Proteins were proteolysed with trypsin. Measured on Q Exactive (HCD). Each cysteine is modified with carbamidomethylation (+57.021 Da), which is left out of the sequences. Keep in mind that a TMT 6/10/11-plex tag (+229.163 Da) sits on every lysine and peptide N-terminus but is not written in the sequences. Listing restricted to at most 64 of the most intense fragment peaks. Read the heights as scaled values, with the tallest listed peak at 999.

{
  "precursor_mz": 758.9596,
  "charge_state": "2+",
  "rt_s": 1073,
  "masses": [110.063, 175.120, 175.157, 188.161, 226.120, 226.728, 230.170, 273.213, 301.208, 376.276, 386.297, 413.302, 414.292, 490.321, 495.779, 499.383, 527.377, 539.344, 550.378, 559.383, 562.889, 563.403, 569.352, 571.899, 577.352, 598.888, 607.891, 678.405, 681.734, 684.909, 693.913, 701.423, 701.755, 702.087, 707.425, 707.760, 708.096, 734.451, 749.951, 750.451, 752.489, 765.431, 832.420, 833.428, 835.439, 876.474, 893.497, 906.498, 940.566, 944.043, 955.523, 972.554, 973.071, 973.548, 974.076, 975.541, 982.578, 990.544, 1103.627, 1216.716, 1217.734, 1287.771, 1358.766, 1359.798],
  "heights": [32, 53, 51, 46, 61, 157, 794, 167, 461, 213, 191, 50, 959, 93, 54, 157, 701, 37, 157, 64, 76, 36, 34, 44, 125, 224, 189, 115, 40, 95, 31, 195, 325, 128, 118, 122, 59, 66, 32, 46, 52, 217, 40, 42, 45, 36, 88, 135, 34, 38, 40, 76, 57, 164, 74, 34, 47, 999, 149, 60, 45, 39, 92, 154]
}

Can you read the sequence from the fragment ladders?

The precursor m/z of 758.9596 at charge 2+ translates to a neutral mass of 1515.905 Da.

y ions read from the C-terminal end; the starting point is water plus a proton (19.018):
y1 376.276: +357.258 = K(+229.16)
y2 490.321: +114.045 = N
y3 577.352: +87.031 = S
y4 678.405: +101.053 = T
y5 765.431: +87.026 = S
y6 893.497: +128.066 = Q
y7 990.544: +97.047 = P
y8 1103.627: +113.083 = L/I
y9 1216.716: +113.089 = L/I
Last y ion to MH+: 300.20 = A with the terminal +229.16

b ladder, starting at 1.007 for a proton, read from the N-terminus:
b1 301.208: +300.201 = A with the terminal +229.16
b2 414.292: +113.084 = L/I
b3 527.377: +113.085 = L/I
b5 752.489: +225.112 = a gap that could be P + Q
b7 940.566: +188.077 = a gap that could be G + M, or S + T
What remains between the final b ion and the whole peptide (MH+, less water)? 558.34 = an open gap

Sequence matched: ALLPQSTSNK (theoretical mass 1515.903 Da). The masses do not tell L from I, so that choice is not read from the ladders.

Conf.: 0.90
What each peak is: 376.276 y1 | 490.321 y2 | 577.352 y3 | 678.405 y4 | 765.431 y5 | 893.497 y6 | 990.544 y7 | 495.779 y7²⁺ | 1103.627 y8 | 1216.716 y9 | 301.208 b1 | 414.292 b2 | 527.377 b3 | 752.489 b5 | 940.566 b7 | 273.213 a1 | 386.297 a2 | 499.383 a3 | 749.951 precursor-H2O²⁺ | 750.451 precursor-NH3²⁺ | 226.120 internal PQ | 230.170 cleaved tag | 1217.734 y9 iso1